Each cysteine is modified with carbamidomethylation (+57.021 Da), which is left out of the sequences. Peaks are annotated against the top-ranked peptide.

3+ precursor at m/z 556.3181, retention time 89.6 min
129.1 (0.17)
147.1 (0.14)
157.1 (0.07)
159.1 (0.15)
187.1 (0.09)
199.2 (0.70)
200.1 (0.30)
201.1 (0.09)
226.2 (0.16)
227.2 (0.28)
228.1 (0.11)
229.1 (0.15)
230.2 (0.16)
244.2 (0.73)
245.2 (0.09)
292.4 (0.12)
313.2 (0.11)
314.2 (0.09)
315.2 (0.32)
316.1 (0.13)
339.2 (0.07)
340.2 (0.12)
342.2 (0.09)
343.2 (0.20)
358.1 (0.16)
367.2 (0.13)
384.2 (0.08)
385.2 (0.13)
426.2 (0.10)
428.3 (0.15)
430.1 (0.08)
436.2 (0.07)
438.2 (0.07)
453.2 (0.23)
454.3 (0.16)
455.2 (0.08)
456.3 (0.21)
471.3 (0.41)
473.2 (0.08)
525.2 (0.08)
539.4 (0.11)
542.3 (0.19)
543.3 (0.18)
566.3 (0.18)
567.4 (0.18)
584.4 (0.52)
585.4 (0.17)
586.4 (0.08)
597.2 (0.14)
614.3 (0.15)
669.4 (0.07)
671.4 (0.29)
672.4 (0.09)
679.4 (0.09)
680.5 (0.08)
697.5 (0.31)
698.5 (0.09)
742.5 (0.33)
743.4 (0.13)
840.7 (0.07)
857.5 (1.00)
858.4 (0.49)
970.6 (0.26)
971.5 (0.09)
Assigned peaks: {"147.1": "y1+ +K", "244.2": "y2+ +P", "315.2": "y3+ +A", "428.3": "y4+ +L", "542.3": "y5+ +N", "671.4": "y6+ +E", "742.5": "y7+ +A", "857.5": "y8+ +D", "970.6": "y9+ +I", "227.2": "b2+ +II", "456.3": "b5+ +SAA", "584.4": "b6+ +Q", "697.5": "b7+ +L", "129.1": "y1-H2O+", "226.2": "y2-H2O+", "367.2": "b4-H2O+", "438.2": "b5-H2O+", "566.3": "b6-H2O+", "679.4": "b7-H2O+", "199.2": "a2+", "669.4": "a7+", "585.4": "b6+ isotope", "672.4": "y6+ isotope", "698.5": "b7+ isotope", "743.4": "y7+ isotope", "858.4": "y8+ isotope", "971.5": "y9+ isotope"}
Rank 1: IISAAQLIDAENLAPK
Confidence: 0.99
Chemical formula: C74H127N19O24
Backbone bonds with an ion: 12 of 15
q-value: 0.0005
From protein: TonB-dependent receptor (HKX05_19900, A0A7Y7QYJ5)
Residues: 761-776
Neutral mass: 1665.932 Da
Order not shown by the fragments: S3-A5

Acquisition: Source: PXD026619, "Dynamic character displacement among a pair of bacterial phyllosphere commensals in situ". Organisms in this study: Rhizobium sp. Leaf68 and Sphingomonas sp. Leaf257. The peptides come from proteins digested with trypsin. Fragmentation was carried out by HCD, with Orbitrap Fusion as the instrument. Fragments were measured at unit resolution, so match them within 0.5 m/z.